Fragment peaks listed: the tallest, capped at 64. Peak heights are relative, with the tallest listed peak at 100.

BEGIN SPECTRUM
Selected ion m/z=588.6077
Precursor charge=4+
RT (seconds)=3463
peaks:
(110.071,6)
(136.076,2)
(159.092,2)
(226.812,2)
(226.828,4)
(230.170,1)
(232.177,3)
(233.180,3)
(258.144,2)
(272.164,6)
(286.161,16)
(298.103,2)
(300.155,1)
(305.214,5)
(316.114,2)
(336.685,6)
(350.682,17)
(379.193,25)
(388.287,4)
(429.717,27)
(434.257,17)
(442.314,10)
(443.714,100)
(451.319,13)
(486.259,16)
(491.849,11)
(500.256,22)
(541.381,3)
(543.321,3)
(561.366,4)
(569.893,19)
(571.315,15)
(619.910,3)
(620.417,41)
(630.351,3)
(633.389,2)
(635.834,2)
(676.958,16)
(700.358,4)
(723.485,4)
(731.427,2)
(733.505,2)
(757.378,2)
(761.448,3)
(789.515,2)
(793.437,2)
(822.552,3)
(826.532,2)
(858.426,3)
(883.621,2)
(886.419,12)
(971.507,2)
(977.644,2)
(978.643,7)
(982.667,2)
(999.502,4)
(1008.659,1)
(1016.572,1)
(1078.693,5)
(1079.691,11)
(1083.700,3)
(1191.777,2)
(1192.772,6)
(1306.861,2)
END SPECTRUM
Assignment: [+304.2071]-EHEGEIITGVVK[+304.2071]K[+304.2071]
Certainty: 0.99
Mods: a TMTpro tag on the N-terminus, a TMTpro tag on K12 and a TMTpro tag on K13
Elemental formula: C87[13C]21H182N20[15N]6O30
Theoretical neutral mass: 2350.4042 Da
Intensity explained: 73%
Bond coverage: 12 of 12
Precursor neutral mass: 2350.402 Da
Annotation: 451.319 -> y1 | 883.621 -> y2 | 442.314 -> y2^2 | 491.849 -> y3^2 | 541.381 -> y4^2 | 569.893 -> y5^2 | 620.417 -> y6^2 | 676.958 -> y7^2 | 733.505 -> y8^2 | 826.532 -> y10^2 | 434.257 -> b1 | 571.315 -> b2 | 286.161 -> b2^2 | 700.358 -> b3 | 350.682 -> b3^2 | 757.378 -> b4 | 379.193 -> b4^2 | 886.419 -> b5 | 443.714 -> b5^2 | 999.502 -> b6 | 500.256 -> b6^2 | 635.834 -> b9^2 | 789.515 -> y9-NH3^2 | 543.321 -> a2 | 858.426 -> a5 | 971.507 -> a6 | 258.144 -> int TGV | 298.103 -> int EGE-H2O | 300.155 -> int GEI | 316.114 -> int EGE | 110.071 -> imm(H) | 305.214 -> cleaved tag

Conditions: Peptides were produced with trypsin as the protease. The instrument was Orbitrap Fusion Lumos.